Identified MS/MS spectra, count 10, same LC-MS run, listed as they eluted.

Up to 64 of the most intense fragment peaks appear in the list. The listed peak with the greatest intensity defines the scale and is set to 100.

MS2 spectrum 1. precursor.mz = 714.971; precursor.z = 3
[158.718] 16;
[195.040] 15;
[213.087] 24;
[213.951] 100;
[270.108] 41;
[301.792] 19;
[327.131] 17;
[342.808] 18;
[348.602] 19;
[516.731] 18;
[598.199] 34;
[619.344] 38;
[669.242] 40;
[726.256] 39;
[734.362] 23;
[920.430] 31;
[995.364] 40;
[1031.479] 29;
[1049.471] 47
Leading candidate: HADNC[+57.0215]AGPDGVEGEN[+0.9840]GGETKK
Conf.: 85%
Also possible: something unlisted 15%
Molecular formula: C84H131N27O37S
Calculated monoisotopic mass: 2141.8920 Da
Explained intensity: 69%
Fragment assignments: 213.087 is int. PD; 270.108 is int. GPD; 327.131 is int. GPDG; 516.731 is y10-17^2; 598.199 is b5; 619.344 is y6; 669.242 is b6; 726.256 is b7; 734.362 is y7; 920.430 is y9; 995.364 is b10; 1031.479 is y10-18; 1049.471 is y10

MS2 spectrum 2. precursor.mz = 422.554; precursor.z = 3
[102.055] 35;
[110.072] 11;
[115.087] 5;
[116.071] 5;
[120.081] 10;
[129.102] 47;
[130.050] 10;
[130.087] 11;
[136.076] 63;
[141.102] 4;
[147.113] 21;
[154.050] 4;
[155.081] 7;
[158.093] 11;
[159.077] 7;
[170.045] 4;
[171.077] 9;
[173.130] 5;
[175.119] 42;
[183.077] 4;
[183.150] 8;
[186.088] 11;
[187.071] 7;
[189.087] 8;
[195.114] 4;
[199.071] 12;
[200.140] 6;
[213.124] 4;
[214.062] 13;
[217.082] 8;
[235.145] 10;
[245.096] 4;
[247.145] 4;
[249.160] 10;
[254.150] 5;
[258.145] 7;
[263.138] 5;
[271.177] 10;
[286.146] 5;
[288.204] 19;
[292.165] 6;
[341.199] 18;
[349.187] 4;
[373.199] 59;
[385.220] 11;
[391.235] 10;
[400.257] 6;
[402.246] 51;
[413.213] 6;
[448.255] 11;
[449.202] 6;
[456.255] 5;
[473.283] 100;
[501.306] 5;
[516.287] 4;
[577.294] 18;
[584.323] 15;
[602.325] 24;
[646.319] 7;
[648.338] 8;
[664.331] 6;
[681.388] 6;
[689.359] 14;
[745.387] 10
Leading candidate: KYVGESEANIR
Conf.: 99%
Molecular formula: C54H88N16O19
Calculated monoisotopic mass: 1264.6412 Da
Explained intensity: 58%
Fragment assignments: 102.055 is imm E; 136.076 is imm Y; 158.093 is y1-17; 159.077 is int. GE-28; 175.119 is y1; 186.088 is int. AN; 187.071 is int. GE; 189.087 is int. ES-28; 199.071 is int. ES-18; 217.082 is int. ES; 235.145 is int. YV-28; 263.138 is int. YV; 271.177 is y2-17; 288.204 is y2; 292.165 is b2; 385.220 is y3-17; 391.235 is b3; 402.246 is y3; 448.255 is b4; 449.202 is int. YVGE; 456.255 is y4-17; 473.283 is y4; 577.294 is b5; 602.325 is y5; 646.319 is b6-18; 664.331 is b6; 689.359 is y6

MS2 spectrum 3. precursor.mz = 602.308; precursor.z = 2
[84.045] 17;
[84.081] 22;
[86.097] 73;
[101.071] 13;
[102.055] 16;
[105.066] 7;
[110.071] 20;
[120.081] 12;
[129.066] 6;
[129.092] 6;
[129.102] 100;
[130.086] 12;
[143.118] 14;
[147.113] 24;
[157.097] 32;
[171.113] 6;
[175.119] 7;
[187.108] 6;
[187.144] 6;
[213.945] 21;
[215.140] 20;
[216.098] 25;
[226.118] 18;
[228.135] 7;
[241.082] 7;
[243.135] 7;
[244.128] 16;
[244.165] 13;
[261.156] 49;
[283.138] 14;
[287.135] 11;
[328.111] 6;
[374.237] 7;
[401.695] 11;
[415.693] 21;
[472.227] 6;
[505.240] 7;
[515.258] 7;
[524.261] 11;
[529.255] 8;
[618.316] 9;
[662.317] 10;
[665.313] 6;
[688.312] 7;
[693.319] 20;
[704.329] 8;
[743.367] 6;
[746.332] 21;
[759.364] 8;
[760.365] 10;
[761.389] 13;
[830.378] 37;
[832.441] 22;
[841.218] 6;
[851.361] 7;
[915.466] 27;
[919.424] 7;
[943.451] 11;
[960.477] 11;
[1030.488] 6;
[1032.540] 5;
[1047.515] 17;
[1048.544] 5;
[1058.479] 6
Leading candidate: GVSQAVEHINK, carrying a sodium ion in place of a proton (+21.982 Da) at an undetermined site
Conf.: 90%
Fragment assignments: 84.045 is imm Q-17; 84.081 is imm K-17; 86.097 is imm L/I; 101.071 is imm Q; 110.071 is imm H; 129.102 is a2; 130.086 is y1-17; 143.118 is int. AV-28; 147.113 is y1; 157.097 is b2; 171.113 is int. AV; 187.108 is int. VS; 216.098 is int. SQ; 226.118 is b3-18; 228.135 is int. IN; 244.128 is b3; 261.156 is y2; 287.135 is int. SQA; 374.237 is y3; 415.693 is b8^2; 472.227 is b9^2; 515.258 is y9-18^2; 524.261 is y9^2; 529.255 is b10^2; 662.317 is y5; 693.319 is b7; 743.367 is y6-18; 761.389 is y6; 830.378 is b8; 832.441 is y7; 915.466 is a9; 943.451 is b9; 960.477 is y8; 1030.488 is y9-17; 1047.515 is y9

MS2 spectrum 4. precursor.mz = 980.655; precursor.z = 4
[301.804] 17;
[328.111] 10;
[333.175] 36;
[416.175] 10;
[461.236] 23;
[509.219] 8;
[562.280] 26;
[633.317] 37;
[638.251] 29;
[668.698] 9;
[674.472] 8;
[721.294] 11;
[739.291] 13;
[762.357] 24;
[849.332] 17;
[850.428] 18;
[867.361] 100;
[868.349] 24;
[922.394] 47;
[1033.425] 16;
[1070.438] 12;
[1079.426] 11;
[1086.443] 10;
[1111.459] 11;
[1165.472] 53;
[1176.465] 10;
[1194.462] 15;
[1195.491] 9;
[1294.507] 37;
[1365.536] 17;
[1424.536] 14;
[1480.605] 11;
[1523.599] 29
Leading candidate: HEGQGETQPDDTEVKDGEGETEANAEDQC[+57.0215]EATQGEK isolated at M+1
Conf.: 90%
Molecular formula: C153H236N46O73S
Calculated monoisotopic mass: 3917.5890 Da
Explained intensity: 84%
Source protein: Sodium/potassium/calcium exchanger 1 (Slc24a1, Q91WD8)
Taxon: Mus musculus
Fragment assignments: 328.111 is int. PDD; 333.175 is y3; 416.175 is int. QGET; 461.236 is y4; 509.219 is b5; 562.280 is y5; 633.317 is y6; 638.251 is b6; 721.294 is b7-18; 739.291 is b7; 762.357 is y7; 849.332 is b8-18; 867.361 is b8; 922.394 is y8; 1033.425 is y9-17; 1079.426 is b10; 1111.459 is b21-18^2; 1165.472 is y10; 1176.465 is b11-18; 1194.462 is b11; 1294.507 is y11; 1365.536 is y12; 1424.536 is b13; 1523.599 is b14

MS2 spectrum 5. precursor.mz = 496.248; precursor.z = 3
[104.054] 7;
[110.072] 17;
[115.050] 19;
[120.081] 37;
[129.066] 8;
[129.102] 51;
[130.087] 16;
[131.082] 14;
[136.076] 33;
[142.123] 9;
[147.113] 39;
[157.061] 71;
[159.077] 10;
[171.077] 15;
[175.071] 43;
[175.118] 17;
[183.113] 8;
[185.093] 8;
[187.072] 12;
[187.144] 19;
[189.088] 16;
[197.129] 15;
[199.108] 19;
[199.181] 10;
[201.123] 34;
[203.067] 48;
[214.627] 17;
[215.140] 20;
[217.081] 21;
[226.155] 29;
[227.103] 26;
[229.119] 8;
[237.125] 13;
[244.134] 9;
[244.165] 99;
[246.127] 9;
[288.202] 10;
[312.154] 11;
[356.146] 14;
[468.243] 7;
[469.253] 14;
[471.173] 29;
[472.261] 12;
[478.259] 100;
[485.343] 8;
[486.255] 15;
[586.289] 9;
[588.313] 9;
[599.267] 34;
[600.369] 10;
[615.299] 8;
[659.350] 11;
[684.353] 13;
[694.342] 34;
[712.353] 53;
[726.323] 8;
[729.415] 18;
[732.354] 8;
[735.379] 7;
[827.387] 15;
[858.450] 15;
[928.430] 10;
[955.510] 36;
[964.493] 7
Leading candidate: SDITDPEEDKIPK
Conf.: 99%
Molecular formula: C63H103N15O26
Calculated monoisotopic mass: 1485.7199 Da
Explained intensity: 50%
Source protein: S-arrestin (Sag, P20443)
Taxon: Mus musculus
Fragment assignments: 129.102 is y1-18; 130.087 is y1-17; 147.113 is y1; 175.071 is a2; 203.067 is b2; 226.155 is y2-18; 244.165 is y2; 356.146 is int. PEE; 469.253 is y8-18^2; 471.173 is int. DPEE; 478.259 is y8^2; 485.343 is y4; 486.255 is int. EDKI; 586.289 is y10^2; 599.267 is int. PEEDK; 600.369 is y5; 712.353 is int. PEEDKI; 729.415 is y6; 858.450 is y7; 955.510 is y8

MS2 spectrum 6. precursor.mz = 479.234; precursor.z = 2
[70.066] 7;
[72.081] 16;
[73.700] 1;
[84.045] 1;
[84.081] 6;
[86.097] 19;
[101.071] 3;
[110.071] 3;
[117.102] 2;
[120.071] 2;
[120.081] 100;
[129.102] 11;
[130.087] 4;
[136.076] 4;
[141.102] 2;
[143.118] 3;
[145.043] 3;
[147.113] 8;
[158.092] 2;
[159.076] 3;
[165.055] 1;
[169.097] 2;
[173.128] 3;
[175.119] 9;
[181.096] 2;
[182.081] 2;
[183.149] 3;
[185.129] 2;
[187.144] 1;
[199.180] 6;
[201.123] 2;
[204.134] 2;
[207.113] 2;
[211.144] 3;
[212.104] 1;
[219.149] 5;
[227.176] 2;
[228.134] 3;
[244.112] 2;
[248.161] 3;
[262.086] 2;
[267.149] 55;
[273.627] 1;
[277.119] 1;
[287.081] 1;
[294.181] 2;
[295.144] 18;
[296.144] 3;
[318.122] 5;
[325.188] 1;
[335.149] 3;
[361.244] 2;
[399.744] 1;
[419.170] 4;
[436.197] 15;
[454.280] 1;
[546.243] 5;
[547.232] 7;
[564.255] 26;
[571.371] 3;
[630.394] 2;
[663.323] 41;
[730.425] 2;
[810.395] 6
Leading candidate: FFVQTC[+57.0215]R
Conf.: 99%
Molecular formula: C43H64N12O11S
Calculated monoisotopic mass: 956.4538 Da
Explained intensity: 70%
Fragment assignments: 72.081 is imm V; 84.045 is imm Q-17; 101.071 is imm Q; 120.081 is imm F; 158.092 is y1-17; 175.119 is y1; 228.134 is int. VQ; 262.086 is int. TC[+57.0215]; 267.149 is a2; 273.627 is y4-18^2; 295.144 is b2; 318.122 is y2-17; 335.149 is y2; 419.170 is y3-17; 436.197 is y3; 546.243 is y4-18; 547.232 is y4-17; 564.255 is y4; 663.323 is y5; 810.395 is y6

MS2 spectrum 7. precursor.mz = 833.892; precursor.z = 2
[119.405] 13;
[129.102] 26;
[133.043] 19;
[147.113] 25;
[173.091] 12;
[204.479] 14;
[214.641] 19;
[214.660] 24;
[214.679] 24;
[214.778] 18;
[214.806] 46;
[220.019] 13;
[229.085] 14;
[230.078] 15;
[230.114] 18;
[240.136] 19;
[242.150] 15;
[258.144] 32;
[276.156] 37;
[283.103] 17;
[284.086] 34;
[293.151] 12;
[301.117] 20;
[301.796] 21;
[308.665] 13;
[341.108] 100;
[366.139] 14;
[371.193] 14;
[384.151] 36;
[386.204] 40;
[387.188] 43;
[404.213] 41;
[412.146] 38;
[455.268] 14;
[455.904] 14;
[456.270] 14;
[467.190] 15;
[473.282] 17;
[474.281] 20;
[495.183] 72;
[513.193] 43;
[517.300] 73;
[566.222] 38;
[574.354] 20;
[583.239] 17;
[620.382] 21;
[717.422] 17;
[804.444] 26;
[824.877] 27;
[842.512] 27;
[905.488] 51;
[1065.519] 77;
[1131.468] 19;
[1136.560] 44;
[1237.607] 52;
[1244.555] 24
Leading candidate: QGDGATAC[+57.0215]TSSILQEK isolated at M+1
Conf.: 99%
Molecular formula: C66H112N20O28S
Calculated monoisotopic mass: 1664.7676 Da
Explained intensity: 64%
Source protein: Membrane-associated phosphatidylinositol transfer protein 3 (Pitpnm3, Q3UHE1)
Taxon: Mus musculus
Fragment assignments: 129.102 is y1-18; 133.043 is imm C(cam); 147.113 is y1; 173.091 is int. AT; 230.078 is int. GDG; 230.114 is int. GAT; 242.150 is int. LQ; 258.144 is y2-18; 276.156 is y2; 283.103 is b3-18; 284.086 is b3-17; 301.117 is b3; 341.108 is b4-17; 371.193 is int. LQE; 386.204 is y3-18; 387.188 is y3-17; 404.213 is y3; 412.146 is b5-17; 513.193 is b6-17; 517.300 is y4; 583.239 is b7-18; 717.422 is y6; 804.444 is y7; 824.877 is p-17^2; 905.488 is y8; 1065.519 is y9; 1131.468 is b12-18; 1136.560 is y10; 1237.607 is y11; 1244.555 is b13-18

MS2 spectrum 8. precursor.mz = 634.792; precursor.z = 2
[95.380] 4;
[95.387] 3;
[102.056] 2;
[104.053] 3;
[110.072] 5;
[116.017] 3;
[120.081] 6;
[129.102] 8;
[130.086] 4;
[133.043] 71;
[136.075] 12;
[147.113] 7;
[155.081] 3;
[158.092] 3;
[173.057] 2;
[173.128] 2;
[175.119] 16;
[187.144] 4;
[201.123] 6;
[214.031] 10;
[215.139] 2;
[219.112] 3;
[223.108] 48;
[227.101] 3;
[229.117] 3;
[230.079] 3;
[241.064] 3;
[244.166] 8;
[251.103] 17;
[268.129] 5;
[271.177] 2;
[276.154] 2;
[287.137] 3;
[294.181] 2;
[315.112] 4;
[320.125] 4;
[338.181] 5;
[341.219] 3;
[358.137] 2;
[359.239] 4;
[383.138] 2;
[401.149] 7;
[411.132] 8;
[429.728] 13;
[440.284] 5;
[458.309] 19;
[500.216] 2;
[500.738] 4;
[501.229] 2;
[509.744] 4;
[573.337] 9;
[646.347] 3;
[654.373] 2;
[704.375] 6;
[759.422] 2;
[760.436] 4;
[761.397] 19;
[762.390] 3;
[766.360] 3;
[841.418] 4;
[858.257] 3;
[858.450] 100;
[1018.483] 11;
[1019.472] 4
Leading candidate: SYC[+57.0215]PGMDVALR
Conf.: 99%
Molecular formula: C53H85N15O17S2
Calculated monoisotopic mass: 1267.5689 Da
Explained intensity: 73%
Fragment assignments: 104.053 is imm M; 133.043 is imm C(cam); 136.075 is imm Y; 155.081 is int. PG; 158.092 is y1-17; 175.119 is y1; 223.108 is a2; 251.103 is b2; 271.177 is y2-17; 315.112 is int. C[+57.0215]PG; 359.239 is y3; 383.138 is a3; 401.149 is int. PGMD; 411.132 is b3; 429.728 is y8^2; 458.309 is y4; 500.216 is int. PGMDV; 500.738 is y9-18^2; 501.229 is y9-17^2; 509.744 is y9^2; 573.337 is y5; 704.375 is y6; 761.397 is y7; 841.418 is y8-17; 858.450 is y8; 1018.483 is y9

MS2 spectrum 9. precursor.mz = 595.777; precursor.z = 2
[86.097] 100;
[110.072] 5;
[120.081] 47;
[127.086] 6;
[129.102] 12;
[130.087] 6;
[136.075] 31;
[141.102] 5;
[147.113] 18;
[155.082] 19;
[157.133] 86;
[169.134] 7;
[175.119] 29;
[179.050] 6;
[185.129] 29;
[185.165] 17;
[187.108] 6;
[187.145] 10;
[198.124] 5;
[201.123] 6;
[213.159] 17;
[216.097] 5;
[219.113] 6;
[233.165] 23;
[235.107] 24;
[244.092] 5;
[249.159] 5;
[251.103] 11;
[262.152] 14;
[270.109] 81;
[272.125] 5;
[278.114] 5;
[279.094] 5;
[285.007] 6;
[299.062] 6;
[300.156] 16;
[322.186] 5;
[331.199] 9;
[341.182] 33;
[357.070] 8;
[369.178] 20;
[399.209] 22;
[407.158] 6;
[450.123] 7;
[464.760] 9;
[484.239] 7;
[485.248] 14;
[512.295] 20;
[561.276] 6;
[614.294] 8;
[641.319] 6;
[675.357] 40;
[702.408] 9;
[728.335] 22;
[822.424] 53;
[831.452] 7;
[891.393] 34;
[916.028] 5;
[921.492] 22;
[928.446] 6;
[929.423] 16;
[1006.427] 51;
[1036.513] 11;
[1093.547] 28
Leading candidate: ALDYNEYFR
Conf.: 99%
Molecular formula: C55H75N13O17
Calculated monoisotopic mass: 1189.5404 Da
Explained intensity: 42%
Fragment assignments: 86.097 is imm L/I; 120.081 is imm F; 136.075 is imm Y; 157.133 is a2; 175.119 is y1; 185.129 is b2; 216.097 is int. NE-28; 244.092 is int. NE; 278.114 is int. YN; 300.156 is b3; 322.186 is y2; 407.158 is int. YNE; 485.248 is y3; 614.294 is y4; 728.335 is y5; 891.393 is y6; 1006.427 is y7

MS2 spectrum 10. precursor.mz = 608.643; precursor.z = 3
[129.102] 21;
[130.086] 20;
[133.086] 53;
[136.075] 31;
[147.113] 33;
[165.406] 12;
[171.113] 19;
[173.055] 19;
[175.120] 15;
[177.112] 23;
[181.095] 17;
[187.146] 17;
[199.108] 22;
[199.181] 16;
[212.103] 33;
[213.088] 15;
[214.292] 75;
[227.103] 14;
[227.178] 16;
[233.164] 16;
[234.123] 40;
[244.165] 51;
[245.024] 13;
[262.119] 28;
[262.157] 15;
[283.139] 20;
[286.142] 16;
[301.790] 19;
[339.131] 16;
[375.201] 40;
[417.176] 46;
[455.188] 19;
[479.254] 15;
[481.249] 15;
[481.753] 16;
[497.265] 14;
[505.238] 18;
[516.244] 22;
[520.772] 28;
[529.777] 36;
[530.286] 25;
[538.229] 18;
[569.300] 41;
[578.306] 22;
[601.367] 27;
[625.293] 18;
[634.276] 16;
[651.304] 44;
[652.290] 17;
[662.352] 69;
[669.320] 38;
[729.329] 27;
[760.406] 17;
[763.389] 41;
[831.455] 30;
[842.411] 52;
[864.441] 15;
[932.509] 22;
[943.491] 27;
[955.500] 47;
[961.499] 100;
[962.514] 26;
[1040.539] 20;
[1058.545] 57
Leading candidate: DGPNALTPPPTTPEW[+3.9949]VK
Conf.: 85%
Also possible: something unlisted 15%
Molecular formula: C82H126N20O27
Calculated monoisotopic mass: 1822.9101 Da
Explained intensity: 44%
Fragment assignments: 129.102 is y1-18; 130.086 is y1-17; 147.113 is y1; 173.055 is b2; 283.139 is int. PNA; 417.176 is int. PEW[+3.9949]; 455.188 is b5; 481.249 is y8^2; 481.753 is y8^2 isotope; 516.244 is int. PEW[+3.9949]V; 520.772 is y9-18^2; 529.777 is y9^2; 569.300 is y10-18^2; 578.306 is y10^2; 651.304 is b7-18; 652.290 is b7-17; 662.352 is y5; 669.320 is b7; 763.389 is y6; 864.441 is y7; 943.491 is y8-18; 961.499 is y8; 1040.539 is y9-18; 1058.545 is y9

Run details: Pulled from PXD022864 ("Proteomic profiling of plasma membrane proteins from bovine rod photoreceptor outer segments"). The study's record names Bos taurus and Mus musculus. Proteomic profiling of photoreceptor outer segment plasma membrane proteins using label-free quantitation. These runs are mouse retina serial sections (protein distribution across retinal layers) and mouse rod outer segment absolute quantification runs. Experimental condition: material: retina serial section; section number: 5. Enzyme: trypsin. Mass spectrometer Q Exactive HF, fragmentation HCD.